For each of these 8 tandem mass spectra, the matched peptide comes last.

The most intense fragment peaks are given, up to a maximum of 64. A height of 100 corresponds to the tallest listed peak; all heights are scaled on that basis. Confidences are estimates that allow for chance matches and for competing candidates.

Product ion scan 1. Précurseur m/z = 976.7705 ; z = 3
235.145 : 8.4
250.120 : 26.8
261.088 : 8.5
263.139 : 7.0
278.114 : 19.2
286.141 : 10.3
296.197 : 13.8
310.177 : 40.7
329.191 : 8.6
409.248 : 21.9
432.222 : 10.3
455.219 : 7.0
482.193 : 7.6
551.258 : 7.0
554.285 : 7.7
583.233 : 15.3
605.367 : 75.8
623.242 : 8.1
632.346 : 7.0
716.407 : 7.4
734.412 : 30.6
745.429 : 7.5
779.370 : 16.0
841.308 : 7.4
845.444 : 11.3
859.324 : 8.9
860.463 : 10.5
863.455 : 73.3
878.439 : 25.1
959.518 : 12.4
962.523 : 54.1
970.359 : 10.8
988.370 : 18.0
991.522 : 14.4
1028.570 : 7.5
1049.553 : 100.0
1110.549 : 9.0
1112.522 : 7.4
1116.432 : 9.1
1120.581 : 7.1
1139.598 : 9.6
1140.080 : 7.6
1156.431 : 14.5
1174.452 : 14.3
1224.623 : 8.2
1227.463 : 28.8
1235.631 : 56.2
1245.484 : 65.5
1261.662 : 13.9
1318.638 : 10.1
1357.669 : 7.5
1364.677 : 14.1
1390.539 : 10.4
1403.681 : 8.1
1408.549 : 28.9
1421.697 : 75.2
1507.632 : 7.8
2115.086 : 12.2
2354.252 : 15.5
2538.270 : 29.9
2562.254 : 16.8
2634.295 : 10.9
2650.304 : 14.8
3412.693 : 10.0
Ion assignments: int YV-CO (235.145), int YV (263.139), int VGE (286.141), int PVV (296.197), y2 (310.177), y3 (409.248), y7++ (432.222), b5-H2O (482.193), b6-H2O (583.233), y5 (605.367), y6-H2O (716.407), y6 (734.412), b8-H2O (841.308), y7-H2O (845.444), b8 (859.324), y7 (863.455), y8 (962.523), b9-H2O (970.359), b9 (988.370), y9 (1049.553), b10-H2O (1156.431), b10 (1174.452), b11-H2O (1227.463), y10 (1235.631), b11 (1245.484), y11 (1364.677), b12-H2O (1390.539), y12-H2O (1403.681), b12 (1408.549), y12 (1421.697), b13 (1507.632)
Best hit: ETGPDTEEEWAYVGEWSVEEPVVYK
Estimated probability: 99%
Other possibilities: none
Elemental formula: C133H186N28O47
Residues whose order the peaks leave open: E1-E8, P21-V22, Y24-K25

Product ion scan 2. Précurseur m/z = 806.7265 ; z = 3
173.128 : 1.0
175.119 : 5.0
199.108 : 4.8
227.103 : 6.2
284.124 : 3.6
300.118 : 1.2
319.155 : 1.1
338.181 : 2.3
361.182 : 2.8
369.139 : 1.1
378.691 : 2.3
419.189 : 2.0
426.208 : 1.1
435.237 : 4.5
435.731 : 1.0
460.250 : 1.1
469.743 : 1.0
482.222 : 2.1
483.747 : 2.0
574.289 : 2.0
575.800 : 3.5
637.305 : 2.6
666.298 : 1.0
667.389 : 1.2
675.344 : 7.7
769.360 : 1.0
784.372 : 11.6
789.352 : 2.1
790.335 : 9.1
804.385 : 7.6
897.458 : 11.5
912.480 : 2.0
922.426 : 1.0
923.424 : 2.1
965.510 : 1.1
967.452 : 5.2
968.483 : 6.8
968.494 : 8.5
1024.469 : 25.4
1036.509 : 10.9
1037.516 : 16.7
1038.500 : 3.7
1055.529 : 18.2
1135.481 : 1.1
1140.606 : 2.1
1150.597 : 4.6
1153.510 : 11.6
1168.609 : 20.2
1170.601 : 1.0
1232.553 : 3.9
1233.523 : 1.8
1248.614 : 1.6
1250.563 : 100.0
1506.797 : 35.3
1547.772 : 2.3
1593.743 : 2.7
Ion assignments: y1 (175.119), int PE-CO (199.108), int PE (227.103), int PEG (284.124), b6++ (319.155), y3 (361.182), y4 (460.250), y5 (574.289), b11-H2O++ (575.800), b6 (637.305), y6 (675.344), b7 (784.372), y7 (804.385), b8 (897.458), y8 (967.452), b9 (968.494), y9 (1024.469), b10-H2O (1037.516), b10-NH3 (1038.500), b10 (1055.529), b11-H2O (1150.597), y10 (1153.510), b11 (1168.609), y11-H2O (1232.553), y11 (1250.563)
Best hit: KANAHDFIASLPEGYETNVGER
Estimated probability: 99%
Other possibilities: none
Elemental formula: C105H160N30O36
Residues whose order the peaks leave open: K1-D6, G20-E21

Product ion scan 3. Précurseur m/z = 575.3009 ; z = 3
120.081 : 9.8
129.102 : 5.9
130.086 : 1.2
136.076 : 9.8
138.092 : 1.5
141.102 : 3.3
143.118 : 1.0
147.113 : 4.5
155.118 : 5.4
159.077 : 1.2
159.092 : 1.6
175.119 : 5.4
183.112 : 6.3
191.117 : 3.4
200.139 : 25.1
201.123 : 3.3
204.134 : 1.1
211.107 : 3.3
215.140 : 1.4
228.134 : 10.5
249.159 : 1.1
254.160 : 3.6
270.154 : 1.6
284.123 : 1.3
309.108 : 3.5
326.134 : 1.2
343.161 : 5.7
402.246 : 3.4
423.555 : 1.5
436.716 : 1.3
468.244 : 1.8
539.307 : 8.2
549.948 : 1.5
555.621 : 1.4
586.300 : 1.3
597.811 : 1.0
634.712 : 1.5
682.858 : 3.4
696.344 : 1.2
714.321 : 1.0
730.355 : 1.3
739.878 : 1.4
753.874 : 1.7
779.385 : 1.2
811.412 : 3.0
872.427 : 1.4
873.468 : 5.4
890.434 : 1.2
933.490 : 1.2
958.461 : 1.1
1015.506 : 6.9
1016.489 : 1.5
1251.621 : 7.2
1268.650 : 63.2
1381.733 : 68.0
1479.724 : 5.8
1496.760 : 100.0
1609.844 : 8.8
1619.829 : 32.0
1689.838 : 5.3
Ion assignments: imm Y (136.076), y1 (175.119), a2 (200.139), b2-NH3 (211.107), b2 (228.134), int PR (254.160), y4++ (270.154), b3-NH3 (326.134), b3 (343.161), y3 (402.246), y4 (539.307), y9++ (586.300), y11-NH3++ (682.858), int PRPSYE (730.355), y12-H2O++ (739.878), y10-NH3 (1251.621), y10 (1268.650), y11 (1381.733), y12-NH3 (1479.724), y12 (1496.760), y13 (1609.844)
Best hit: NLDIPRPSYEHLNR
Estimated probability: 99%
Other possibilities: none
Elemental formula: C75H118N24O23
Residues whose order the peaks leave open: R6-E10, L12-N13

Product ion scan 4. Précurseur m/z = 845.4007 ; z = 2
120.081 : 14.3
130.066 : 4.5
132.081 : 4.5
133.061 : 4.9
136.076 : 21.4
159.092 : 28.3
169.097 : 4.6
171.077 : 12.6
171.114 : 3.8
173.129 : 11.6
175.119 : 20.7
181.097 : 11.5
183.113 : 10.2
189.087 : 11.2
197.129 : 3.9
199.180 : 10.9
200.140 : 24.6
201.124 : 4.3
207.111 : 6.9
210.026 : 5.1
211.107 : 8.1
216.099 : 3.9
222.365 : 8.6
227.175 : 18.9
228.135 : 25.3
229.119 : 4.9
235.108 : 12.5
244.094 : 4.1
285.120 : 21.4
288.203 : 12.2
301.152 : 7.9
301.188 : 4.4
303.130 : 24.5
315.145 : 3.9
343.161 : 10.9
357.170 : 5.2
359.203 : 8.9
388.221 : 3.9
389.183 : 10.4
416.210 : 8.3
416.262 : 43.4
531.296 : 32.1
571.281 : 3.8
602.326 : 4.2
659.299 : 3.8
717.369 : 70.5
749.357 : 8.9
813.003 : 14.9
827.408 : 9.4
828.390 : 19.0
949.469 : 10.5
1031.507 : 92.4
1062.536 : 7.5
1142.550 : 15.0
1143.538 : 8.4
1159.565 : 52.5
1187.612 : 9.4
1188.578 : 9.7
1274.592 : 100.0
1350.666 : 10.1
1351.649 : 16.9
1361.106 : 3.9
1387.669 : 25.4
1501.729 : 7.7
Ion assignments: imm W (159.092), b2-H2O (171.077), y1 (175.119), b2 (189.087), int NL-CO (200.140), int LD-CO (201.124), int TN (216.099), int NL (228.135), int LD (229.119), int DQ (244.094), b3-H2O (285.120), y2 (288.203), b3 (303.130), int QW (315.145), int NLD (343.161), a4 (388.221), b4 (416.210), y3 (416.262), y8-H2O++ (571.281), b6 (659.299), y5 (717.369), y7 (1031.507), y8 (1159.565), y9 (1274.592), y10 (1387.669), y11 (1501.729)
Best hit: STNLDQWQWDQLR
Estimated probability: 99%
Other possibilities: none
Elemental formula: C74H108N22O24
Residues whose order the peaks leave open: S1-T2, W7-Q8, W9-D10

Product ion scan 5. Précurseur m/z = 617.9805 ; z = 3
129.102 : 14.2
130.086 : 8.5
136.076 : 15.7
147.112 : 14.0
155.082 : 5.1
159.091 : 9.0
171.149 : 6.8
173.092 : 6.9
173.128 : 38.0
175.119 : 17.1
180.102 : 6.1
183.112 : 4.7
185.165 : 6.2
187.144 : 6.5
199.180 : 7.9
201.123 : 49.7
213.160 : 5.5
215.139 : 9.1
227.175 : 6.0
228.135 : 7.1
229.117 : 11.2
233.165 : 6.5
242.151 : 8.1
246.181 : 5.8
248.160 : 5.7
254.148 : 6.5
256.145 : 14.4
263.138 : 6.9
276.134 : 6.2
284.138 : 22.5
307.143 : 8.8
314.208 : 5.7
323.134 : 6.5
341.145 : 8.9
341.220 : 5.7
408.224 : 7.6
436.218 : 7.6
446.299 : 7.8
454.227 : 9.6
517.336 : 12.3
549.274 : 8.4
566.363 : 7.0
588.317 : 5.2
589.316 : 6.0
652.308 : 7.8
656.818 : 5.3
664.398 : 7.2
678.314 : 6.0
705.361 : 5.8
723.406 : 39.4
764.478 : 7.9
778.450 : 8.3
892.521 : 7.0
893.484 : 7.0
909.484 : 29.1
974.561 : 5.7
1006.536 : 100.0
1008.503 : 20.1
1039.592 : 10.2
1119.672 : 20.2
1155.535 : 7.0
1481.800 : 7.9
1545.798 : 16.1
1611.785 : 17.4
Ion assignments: y1-H2O (129.102), y1-NH3 (130.086), imm Y (136.076), y1 (147.112), a2 (173.128), b2-H2O (183.112), b2 (201.123), y2 (307.143), b3 (314.208), y4 (549.274), y5 (678.314), b13 (1545.798)
Best hit: SLLQYVLDNQEEIC[Carbamidomethyl]K
Estimated probability: 90%
Other possibilities: none
Elemental formula: C80H130N20O28S
Residues whose order the peaks leave open: S1-L2, Q4-Q10, E12-I13

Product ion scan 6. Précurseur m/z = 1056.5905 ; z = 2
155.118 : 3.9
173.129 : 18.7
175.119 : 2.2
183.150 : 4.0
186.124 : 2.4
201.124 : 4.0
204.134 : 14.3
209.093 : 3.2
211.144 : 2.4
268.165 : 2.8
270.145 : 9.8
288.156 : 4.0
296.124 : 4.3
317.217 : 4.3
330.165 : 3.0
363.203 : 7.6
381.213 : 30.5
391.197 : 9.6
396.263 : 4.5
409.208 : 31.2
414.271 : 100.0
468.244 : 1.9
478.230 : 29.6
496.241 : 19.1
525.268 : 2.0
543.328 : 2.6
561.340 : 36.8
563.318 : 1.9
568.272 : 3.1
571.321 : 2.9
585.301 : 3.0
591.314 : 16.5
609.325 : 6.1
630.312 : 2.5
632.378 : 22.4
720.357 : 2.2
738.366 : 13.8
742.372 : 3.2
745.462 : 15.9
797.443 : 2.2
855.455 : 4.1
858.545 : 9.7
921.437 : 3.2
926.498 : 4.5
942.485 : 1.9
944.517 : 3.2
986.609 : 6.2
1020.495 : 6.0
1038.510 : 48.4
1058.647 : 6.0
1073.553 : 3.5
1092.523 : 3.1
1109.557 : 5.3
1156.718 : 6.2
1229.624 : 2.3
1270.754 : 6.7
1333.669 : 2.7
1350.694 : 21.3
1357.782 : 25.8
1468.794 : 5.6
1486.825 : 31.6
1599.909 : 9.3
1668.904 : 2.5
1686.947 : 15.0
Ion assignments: int SI-CO (173.129), int PL-CO (183.150), y2-H2O (186.124), int SI (201.124), y2 (204.134), b2-NH3 (209.093), int PL (211.144), int PLG (268.165), int SIS-H2O (270.145), int SIS (288.156), b3-NH3 (296.124), y3 (317.217), int SIE (330.165), y4-H2O (396.263), b4-NH3 (409.208), y4 (414.271), b5-NH3 (496.241), y5 (561.340), b6-NH3 (609.325), y6 (632.378), b7-NH3 (738.366), y7 (745.462), y8 (858.545), y9 (986.609), b10-NH3 (1038.510), b11-NH3 (1109.557), y11 (1156.718), y12 (1270.754), b13-NH3 (1350.694), y13 (1357.782), y14 (1486.825), y15 (1599.909), y16 (1686.947)
Best hit: QPSISIESNVAQLLAFPLGK
Estimated probability: 99%
Other possibilities: none
Elemental formula: C96H158N24O29
Residues whose order the peaks leave open: Q1-I4, V10-A11, G19-K20

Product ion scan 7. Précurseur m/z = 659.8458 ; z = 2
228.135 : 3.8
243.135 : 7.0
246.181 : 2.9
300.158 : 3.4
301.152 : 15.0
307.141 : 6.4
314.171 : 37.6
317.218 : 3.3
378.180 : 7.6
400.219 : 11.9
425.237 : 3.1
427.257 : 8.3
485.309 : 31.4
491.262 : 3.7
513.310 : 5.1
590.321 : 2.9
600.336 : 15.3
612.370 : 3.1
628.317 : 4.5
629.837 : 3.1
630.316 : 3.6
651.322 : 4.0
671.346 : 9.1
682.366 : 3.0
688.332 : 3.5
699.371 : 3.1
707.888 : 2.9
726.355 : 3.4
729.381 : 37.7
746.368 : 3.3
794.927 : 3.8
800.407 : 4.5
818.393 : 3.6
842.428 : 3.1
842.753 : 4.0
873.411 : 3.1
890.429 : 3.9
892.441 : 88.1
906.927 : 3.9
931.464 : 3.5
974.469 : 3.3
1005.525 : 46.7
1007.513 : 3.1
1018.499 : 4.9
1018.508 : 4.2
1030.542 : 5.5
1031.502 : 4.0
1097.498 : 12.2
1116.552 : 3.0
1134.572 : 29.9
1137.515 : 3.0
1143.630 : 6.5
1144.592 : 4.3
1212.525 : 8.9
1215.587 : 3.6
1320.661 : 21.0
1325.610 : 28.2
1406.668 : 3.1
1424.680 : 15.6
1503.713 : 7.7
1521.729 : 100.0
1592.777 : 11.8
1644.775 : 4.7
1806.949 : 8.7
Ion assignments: int LE (243.135), y2 (246.181), b3 (314.171), y3 (317.218), b4 (427.257), y5 (485.309), b5 (590.321), y6 (600.336), y7 (729.381), y8 (892.441), y9 (1005.525), y10-H2O (1116.552), y10 (1134.572)
Best hit: ALELYEDPAAVK
Estimated probability: 99%
Other possibilities: none
Elemental formula: C60H95N13O20
Residues whose order the peaks leave open: A1-L2, P8-A9, V11-K12

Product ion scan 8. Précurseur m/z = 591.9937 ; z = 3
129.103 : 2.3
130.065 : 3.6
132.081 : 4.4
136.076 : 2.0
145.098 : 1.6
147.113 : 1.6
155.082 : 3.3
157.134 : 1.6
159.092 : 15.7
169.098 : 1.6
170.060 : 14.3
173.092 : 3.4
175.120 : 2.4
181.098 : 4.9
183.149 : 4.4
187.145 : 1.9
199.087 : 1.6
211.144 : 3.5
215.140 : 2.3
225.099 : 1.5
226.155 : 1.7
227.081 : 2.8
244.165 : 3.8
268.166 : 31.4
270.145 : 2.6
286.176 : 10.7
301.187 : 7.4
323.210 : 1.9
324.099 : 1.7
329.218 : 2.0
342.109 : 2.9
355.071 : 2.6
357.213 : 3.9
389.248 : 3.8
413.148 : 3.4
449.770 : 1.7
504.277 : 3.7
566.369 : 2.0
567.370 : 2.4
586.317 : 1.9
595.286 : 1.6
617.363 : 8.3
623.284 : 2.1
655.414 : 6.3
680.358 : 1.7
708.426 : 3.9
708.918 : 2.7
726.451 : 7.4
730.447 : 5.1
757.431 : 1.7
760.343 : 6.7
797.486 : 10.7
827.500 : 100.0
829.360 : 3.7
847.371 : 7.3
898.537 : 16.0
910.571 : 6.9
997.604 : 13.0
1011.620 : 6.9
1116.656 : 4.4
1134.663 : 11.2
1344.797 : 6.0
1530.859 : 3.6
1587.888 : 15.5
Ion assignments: y1-H2O (129.103), y1 (147.113), imm W (159.092), y2-H2O (226.155), y2 (244.165), int LGP (268.166), y3 (301.187), prec-NH3+++ (586.317), y7 (655.414), y15++ (708.426), y8 (726.451), y9 (797.486), y10 (910.571), y11 (997.604), y12-H2O (1116.656), y12 (1134.663), y14 (1344.797), y16 (1530.859), y17 (1587.888)
Best hit: WGDAPIHSLAAGALLGPK
Estimated probability: 99%
Other possibilities: none
Elemental formula: C82H128N22O22
Residues whose order the peaks leave open: P5-I6, G12-L15

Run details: Taxonomy: Sordaria macrospora. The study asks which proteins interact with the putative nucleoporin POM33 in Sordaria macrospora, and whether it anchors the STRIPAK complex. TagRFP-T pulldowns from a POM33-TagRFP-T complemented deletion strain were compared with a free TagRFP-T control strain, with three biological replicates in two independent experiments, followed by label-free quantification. Digestion protease: trypsin. Run on Q Exactive HF. Fragment peaks have been charge-reduced to 1+ wherever their charge could be determined.